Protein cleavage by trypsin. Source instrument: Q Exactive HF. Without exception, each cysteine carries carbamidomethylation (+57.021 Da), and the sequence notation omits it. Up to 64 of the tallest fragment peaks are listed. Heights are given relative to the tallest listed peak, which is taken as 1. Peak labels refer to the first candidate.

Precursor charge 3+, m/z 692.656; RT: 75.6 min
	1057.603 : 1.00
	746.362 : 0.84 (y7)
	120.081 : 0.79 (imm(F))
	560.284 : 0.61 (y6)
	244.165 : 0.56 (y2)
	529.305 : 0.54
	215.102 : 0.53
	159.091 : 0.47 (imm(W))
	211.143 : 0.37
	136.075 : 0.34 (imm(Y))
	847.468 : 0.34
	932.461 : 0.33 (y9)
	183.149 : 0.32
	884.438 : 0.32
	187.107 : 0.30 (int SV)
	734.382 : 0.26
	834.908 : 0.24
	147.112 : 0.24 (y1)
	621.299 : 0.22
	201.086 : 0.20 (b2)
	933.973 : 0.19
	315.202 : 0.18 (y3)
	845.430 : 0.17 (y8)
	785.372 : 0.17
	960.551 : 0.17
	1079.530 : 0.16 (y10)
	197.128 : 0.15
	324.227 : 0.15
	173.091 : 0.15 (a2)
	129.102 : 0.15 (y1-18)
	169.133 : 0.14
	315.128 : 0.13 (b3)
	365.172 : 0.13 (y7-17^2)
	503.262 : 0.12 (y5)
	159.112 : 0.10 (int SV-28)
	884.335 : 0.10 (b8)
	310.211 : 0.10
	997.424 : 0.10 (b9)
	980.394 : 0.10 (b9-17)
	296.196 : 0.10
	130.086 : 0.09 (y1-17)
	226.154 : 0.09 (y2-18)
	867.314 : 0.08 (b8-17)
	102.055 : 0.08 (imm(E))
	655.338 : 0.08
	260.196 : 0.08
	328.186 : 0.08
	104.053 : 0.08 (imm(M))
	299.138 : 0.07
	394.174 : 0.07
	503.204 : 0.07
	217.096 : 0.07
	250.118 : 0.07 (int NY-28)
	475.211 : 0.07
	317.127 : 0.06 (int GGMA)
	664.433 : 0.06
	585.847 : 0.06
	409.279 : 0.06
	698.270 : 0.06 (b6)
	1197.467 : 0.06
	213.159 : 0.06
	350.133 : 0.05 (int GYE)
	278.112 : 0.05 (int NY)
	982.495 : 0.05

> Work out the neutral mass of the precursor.
From (m/z − 1.00728) × 3 we get 2074.946 Da.

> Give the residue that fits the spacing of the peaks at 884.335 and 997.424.
Delta = 113.089; match: leucine or isoleucine (L/I) (residue mass 113.084).

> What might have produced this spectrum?
AENYGYEGLFSVWGGMAPK 0.99

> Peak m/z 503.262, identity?
You are looking at y5 at m/z 503.262, which corresponds to the last 5 residues (GMAPK), charge 1+.